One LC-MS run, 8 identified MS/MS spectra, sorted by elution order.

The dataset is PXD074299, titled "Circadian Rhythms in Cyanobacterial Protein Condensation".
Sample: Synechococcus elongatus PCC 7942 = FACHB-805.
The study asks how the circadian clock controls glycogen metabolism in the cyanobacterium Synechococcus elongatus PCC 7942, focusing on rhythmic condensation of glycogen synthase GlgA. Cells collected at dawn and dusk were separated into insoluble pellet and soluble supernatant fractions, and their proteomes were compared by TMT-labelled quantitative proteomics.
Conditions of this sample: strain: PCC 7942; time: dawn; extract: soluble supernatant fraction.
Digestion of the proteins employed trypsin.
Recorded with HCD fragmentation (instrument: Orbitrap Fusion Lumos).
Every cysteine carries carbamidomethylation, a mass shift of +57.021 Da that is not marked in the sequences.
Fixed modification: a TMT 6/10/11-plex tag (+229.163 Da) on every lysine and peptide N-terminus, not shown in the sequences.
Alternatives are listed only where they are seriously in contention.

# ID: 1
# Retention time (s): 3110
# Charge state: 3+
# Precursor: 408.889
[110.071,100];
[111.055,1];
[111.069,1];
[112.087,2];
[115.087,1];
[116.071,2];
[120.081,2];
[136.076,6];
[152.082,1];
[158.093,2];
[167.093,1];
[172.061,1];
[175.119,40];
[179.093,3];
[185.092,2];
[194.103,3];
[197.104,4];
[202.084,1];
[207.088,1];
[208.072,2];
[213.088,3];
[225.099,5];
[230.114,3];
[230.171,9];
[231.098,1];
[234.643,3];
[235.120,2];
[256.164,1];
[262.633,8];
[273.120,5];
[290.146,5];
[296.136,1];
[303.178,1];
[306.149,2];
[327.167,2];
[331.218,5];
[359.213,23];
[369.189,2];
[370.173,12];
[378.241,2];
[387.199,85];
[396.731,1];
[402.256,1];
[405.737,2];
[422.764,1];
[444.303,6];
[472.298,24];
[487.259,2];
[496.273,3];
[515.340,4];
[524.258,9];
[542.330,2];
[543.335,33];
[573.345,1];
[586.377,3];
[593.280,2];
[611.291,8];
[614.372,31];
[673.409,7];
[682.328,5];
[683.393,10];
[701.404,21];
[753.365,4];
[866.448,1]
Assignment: ELAASHPDR, probability 99%
Labelled peaks: y1 = 175.119; y2 = 290.146; y3 = 387.199; y3(2+) = 194.103; y4 = 524.258; y4(2+) = 262.633; y5 = 611.291; y5(2+) = 306.149; y6 = 682.328; y7 = 753.365; y8 = 866.448; b1 = 359.213; b2 = 472.298; b3 = 543.335; b4 = 614.372; b5 = 701.404; y1-17 = 158.093; y2-17 = 273.120; y3-18 = 369.189; y3-17 = 370.173; y5-18 = 593.280; b5-18 = 683.393; a1 = 331.218; a2 = 444.303; a3 = 515.340; a4 = 586.377; a5 = 673.409; int PD-28 = 185.092; int SH-28 = 197.104; int SH-18 = 207.088; int PD = 213.088; int SH = 225.099; int AAS = 230.114; int HP = 235.120; int LAA = 256.164; int ASH = 296.136; Imm-H = 110.071; Imm-R-17 = 112.087; whole tag = 230.171

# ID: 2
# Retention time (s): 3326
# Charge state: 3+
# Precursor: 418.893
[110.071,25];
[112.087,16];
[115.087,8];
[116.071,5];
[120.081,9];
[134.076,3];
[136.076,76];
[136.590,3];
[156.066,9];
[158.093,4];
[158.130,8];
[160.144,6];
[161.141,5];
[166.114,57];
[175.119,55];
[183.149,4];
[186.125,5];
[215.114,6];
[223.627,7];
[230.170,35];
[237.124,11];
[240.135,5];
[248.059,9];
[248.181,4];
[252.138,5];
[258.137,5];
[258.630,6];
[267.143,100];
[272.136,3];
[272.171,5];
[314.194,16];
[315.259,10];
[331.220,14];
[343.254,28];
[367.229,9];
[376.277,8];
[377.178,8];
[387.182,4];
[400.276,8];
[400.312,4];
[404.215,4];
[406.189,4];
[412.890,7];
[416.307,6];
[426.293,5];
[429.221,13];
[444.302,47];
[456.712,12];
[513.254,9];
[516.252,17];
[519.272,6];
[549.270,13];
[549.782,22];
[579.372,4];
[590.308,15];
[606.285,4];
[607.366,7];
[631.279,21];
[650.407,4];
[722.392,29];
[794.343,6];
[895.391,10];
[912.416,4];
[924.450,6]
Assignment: LTYDSDRR, probability 99%
Labelled peaks: y1 = 175.119; y2 = 331.220; y2(2+) = 166.114; y3(2+) = 223.627; y4(2+) = 267.143; y6(2+) = 406.189; y7 = 912.416; y7(2+) = 456.712; b1 = 343.254; b2 = 444.302; b3 = 607.366; b4 = 722.392; b6 = 924.450; y1-17 = 158.093; y2-17 = 314.194; y3-17 = 429.221; y3-17(2+) = 215.114; y4-17 = 516.252; y4-18(2+) = 258.137; y4-17(2+) = 258.630; y5-17 = 631.279; y6-17 = 794.343; y7-17 = 895.391; b2-18 = 426.293; a1 = 315.259; a2 = 416.307; a3 = 579.372; p-18(3+) = 412.890; int DR = 272.136; Imm-R-17 = 112.087; Imm-Y = 136.076; whole tag = 230.170

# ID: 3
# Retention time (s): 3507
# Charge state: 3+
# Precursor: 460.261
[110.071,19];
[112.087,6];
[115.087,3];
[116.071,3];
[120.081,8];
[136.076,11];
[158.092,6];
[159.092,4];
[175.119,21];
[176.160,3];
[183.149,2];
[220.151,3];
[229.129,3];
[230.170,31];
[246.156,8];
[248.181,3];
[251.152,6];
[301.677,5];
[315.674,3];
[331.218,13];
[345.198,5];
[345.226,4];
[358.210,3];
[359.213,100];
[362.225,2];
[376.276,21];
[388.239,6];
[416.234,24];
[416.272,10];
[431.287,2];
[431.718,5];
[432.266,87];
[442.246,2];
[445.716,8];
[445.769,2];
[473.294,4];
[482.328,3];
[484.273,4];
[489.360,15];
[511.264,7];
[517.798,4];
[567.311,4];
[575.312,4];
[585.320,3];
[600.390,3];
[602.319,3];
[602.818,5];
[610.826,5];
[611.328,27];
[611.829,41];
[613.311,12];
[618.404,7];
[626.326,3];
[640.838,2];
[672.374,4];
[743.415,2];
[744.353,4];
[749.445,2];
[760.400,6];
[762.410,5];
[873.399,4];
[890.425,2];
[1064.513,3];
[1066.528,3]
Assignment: DREMEIK, probability 99%
Labelled peaks: y1 = 376.276; y2 = 489.360; y3 = 618.404; y4 = 749.445; y6(2+) = 517.798; b1 = 345.198; b2(2+) = 251.152; b3(2+) = 315.674; b5 = 890.425; b5(2+) = 445.716; y3-18 = 600.390; b2-17 = 484.273; b3-17 = 613.311; b4-17 = 744.353; b5-17 = 873.399; Imm-R-17 = 112.087; whole tag = 230.170

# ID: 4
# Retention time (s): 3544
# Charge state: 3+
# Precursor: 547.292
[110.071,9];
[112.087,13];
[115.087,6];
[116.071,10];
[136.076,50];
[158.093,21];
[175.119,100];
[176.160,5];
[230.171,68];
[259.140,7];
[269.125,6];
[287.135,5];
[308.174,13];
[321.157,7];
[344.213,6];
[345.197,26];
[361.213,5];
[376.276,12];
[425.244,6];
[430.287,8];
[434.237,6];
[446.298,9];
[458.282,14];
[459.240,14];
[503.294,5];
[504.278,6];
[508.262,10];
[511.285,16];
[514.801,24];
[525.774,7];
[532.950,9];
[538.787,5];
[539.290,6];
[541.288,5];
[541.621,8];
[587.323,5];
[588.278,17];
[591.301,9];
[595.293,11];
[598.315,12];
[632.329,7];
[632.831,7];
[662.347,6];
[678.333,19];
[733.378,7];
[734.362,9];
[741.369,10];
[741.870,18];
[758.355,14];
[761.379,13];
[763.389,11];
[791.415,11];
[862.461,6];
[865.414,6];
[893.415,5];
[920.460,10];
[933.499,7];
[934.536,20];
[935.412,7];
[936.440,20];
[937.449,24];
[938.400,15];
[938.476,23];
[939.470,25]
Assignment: NDRYVTDLGTTR, probability 99%
Labelled peaks: y1 = 175.119; y4 = 434.237; y6 = 662.347; y7 = 763.389; y8 = 862.461; b1 = 344.213; b2 = 459.240; b3(2+) = 308.174; b9(2+) = 632.329; b11(2+) = 733.378; y1-17 = 158.093; y2-17 = 259.140; b3-17 = 598.315; b4-17 = 761.379; p-18(3+) = 541.288; p-17(3+) = 541.621; Imm-R-17 = 112.087; Imm-Y = 136.076; whole tag = 230.171; b9(2+) 13C = 632.831
Probably co-isolated: MTESLER (2+), giving y4 = 504.278; b3 = 591.301; b4 = 678.333; y6 = 734.362; b5 = 791.415; b6 = 920.460

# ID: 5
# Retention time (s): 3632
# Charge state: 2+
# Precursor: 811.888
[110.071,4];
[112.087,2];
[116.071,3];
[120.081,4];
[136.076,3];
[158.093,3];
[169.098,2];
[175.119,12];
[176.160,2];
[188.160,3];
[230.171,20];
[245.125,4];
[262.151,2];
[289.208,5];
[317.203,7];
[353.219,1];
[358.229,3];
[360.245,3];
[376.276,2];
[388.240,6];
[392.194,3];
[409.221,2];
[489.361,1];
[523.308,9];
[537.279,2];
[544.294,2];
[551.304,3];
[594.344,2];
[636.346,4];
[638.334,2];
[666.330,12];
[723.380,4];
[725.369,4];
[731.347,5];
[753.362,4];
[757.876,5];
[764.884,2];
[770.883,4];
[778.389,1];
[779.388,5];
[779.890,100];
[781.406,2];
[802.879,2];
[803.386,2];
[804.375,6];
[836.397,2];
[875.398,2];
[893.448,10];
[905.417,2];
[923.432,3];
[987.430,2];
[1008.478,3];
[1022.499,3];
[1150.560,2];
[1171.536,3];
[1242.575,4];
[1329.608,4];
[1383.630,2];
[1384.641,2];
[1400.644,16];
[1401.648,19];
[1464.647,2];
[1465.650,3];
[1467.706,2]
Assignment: SAYDSM[Oxidation]SVQFSR, probability 99%
Labelled peaks: y1 = 175.119; y2 = 262.151; y3 = 409.221; y4 = 537.279; y5 = 636.346; y6 = 723.380; b1 = 317.203; b2 = 388.240; b3 = 551.304; b4 = 666.330; b5 = 753.362; b7 = 987.430; y1-17 = 158.093; y2-17 = 245.125; y3-17 = 392.194; y8-64 = 893.448; y9-64 = 1008.478; y10-64 = 1171.536; y11-64 = 1242.575; b6-64 = 836.397; b7-64 = 923.432; b8-64 = 1022.499; b9-64 = 1150.560; a1 = 289.208; a2 = 360.245; a3 = 523.308; a4 = 638.334; a5 = 725.369; p-64(2+) = 779.890; p-18(2+) = 802.879; Imm-R-17 = 112.087; Imm-F = 120.081; Imm-Y = 136.076; whole tag = 230.171; p-18(2+) 13C = 803.386

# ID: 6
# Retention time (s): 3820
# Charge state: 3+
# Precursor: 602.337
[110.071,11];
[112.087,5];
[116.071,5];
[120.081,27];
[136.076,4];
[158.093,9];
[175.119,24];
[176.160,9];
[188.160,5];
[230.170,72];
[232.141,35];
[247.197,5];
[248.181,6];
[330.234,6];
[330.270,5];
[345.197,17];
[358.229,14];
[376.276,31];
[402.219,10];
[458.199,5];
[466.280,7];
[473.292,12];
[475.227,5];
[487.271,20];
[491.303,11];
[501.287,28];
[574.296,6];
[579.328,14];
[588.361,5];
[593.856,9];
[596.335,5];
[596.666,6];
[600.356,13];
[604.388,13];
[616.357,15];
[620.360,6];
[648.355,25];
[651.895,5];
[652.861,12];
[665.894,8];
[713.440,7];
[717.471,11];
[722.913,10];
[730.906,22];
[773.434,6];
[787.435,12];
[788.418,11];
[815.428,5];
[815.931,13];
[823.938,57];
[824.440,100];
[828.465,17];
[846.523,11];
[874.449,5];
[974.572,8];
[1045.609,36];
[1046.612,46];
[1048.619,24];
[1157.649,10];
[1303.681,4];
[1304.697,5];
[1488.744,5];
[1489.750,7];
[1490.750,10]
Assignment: DGVFPEKVNEGR, probability 99%
Labelled peaks: y1 = 175.119; y2 = 232.141; y4 = 475.227; y5 = 574.296; y6(2+) = 466.280; y8 = 1157.649; y8(2+) = 579.328; y9(2+) = 652.861; y11(2+) = 730.906; b1 = 345.197; b2 = 402.219; b3 = 501.287; b4 = 648.355; b6 = 874.449; b7(2+) = 616.357; b8(2+) = 665.894; b9(2+) = 722.913; b10(2+) = 787.435; y1-17 = 158.093; y4-17 = 458.199; a3 = 473.292; a4 = 620.360; p-18(3+) = 596.335; p-17(3+) = 596.666; Imm-R-17 = 112.087; Imm-F = 120.081; whole tag = 230.170

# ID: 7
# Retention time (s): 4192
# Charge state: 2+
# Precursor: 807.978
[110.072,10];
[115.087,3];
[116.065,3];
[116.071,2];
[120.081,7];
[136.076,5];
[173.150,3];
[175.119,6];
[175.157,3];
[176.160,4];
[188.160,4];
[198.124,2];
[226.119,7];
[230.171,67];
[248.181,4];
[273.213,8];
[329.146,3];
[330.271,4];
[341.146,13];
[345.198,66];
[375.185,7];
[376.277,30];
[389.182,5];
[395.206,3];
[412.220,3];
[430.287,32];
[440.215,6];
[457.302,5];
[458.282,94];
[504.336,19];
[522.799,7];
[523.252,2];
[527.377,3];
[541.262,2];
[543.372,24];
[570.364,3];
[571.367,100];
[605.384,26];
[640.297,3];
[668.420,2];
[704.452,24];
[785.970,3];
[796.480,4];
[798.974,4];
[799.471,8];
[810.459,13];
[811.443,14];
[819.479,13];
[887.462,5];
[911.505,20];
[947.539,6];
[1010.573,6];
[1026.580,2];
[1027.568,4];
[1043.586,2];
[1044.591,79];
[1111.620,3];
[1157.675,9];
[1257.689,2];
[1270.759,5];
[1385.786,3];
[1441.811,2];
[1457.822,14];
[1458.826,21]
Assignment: DLLPQDVTQK, probability 99%
Labelled peaks: y1 = 376.277; y2 = 504.336; y3 = 605.384; y4 = 704.452; y5 = 819.479; y6 = 947.539; y7 = 1044.591; y7(2+) = 522.799; y8 = 1157.675; y9 = 1270.759; b1 = 345.198; b2 = 458.282; b3 = 571.367; b4 = 668.420; b5 = 796.480; b6 = 911.505; b7 = 1010.573; b8 = 1111.620; y7-18 = 1026.580; y7-17 = 1027.568; a2 = 430.287; a3 = 543.372; p-18(2+) = 798.974; p-17(2+) = 799.471; int PQ-28 = 198.124; int PQ = 226.119; int PQD = 341.146; int PQDV = 440.215; int PQDVT = 541.262; whole tag = 230.171

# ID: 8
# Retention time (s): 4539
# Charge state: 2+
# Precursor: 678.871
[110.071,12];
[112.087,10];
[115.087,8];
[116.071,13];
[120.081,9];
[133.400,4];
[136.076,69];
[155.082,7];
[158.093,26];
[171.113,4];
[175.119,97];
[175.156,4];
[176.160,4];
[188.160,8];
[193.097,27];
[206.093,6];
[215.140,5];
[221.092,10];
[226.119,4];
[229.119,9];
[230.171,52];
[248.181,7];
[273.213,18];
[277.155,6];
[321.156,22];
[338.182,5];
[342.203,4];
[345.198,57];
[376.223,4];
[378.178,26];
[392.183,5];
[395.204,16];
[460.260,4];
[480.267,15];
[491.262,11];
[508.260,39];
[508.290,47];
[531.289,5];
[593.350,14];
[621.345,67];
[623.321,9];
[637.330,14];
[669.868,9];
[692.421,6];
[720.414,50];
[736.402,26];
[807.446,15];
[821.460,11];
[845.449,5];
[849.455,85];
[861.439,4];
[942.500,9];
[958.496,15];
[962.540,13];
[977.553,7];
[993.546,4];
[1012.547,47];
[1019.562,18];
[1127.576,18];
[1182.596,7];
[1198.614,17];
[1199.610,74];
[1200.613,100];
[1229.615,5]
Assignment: DYLVEIGYR, probability 99%
Labelled peaks: y1 = 175.119; y2 = 338.182; y3 = 395.204; y4 = 508.290; y5 = 637.330; y6 = 736.402; y8 = 1012.547; b1 = 345.198; b2 = 508.260; b3 = 621.345; b4 = 720.414; b5 = 849.455; b6 = 962.540; b7 = 1019.562; y1-17 = 158.093; y2-17 = 321.156; y3-17 = 378.178; y4-17 = 491.262; a2 = 480.267; a3 = 593.350; a4 = 692.421; a5 = 821.460; p-18(2+) = 669.868; int IG = 171.113; int GY-28 = 193.097; int GY = 221.092; int VE = 229.119; int YL = 277.155; int LVE = 342.203; int YLV = 376.223; Imm-R-17 = 112.087; Imm-Y = 136.076; whole tag = 230.171